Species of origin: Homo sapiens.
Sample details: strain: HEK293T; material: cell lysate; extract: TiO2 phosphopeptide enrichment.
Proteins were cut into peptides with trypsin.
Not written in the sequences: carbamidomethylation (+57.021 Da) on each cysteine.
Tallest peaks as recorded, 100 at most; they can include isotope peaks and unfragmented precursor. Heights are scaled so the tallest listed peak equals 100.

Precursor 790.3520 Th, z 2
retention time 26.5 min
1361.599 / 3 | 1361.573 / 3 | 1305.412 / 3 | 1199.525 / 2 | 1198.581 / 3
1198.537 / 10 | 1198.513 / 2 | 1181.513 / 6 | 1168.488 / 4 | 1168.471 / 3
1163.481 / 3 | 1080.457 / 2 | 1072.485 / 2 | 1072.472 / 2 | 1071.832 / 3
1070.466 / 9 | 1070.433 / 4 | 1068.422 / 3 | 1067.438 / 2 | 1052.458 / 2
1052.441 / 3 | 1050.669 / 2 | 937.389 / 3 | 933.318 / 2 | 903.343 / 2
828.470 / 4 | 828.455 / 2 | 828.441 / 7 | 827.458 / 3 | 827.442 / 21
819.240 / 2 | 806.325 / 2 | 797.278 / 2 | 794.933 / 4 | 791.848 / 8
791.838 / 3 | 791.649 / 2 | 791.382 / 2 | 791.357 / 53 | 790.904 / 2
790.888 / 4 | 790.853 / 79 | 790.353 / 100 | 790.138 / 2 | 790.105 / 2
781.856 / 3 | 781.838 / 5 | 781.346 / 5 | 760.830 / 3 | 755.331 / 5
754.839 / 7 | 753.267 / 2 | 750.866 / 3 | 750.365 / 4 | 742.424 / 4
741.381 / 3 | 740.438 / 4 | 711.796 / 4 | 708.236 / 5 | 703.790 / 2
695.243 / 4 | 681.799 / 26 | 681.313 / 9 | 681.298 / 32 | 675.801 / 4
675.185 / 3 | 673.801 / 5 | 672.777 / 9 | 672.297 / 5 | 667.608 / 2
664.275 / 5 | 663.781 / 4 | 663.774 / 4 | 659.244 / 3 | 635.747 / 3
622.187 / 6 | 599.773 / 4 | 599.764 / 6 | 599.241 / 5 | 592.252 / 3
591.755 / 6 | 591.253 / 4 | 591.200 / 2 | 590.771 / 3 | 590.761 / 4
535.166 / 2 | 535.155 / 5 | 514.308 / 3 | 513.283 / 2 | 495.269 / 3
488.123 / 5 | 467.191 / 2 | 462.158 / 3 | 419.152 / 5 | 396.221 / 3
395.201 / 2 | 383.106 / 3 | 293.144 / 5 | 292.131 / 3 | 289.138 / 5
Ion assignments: 513.283 is y4+, 827.442 is y7+, 1070.466 is y8+, 1198.537 is y9+, 599.764 is y9++, 1361.599 is y10+, 681.298 is y10++, 754.839 is y11++, 753.267 is b5+, 1067.438 is b8+, 1168.471 is b9+, 395.201 is y3-NH3+, 495.269 is y4-H2O+, 1052.458 is y8-H2O+, 1181.513 is y9-NH3+, 590.761 is y9-H2O++, 591.253 is y9-NH3++, 672.297 is y10-H2O++, 672.777 is y10-NH3++, 741.381 is prec-H3PO4++, 781.346 is prec-H2O++, 790.353 is prec++, 681.799 is y10++ isotope, 790.853 is prec++ isotope, 791.357 is prec++ 2nd isotope, 828.441 is y7+ isotope
Peptide candidates:
  AFYQY(+79.97)SNLTQHK (99%)
Mods: phosphorylation on Y5 | Formula: C69H99N18O23P | Bond coverage: 7 of 11 | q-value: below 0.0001 | Source protein: Zinc finger protein 724 (ZNF724, A8MTY0) | Taxon: Homo sapiens | Neutral mass: 1578.689 Da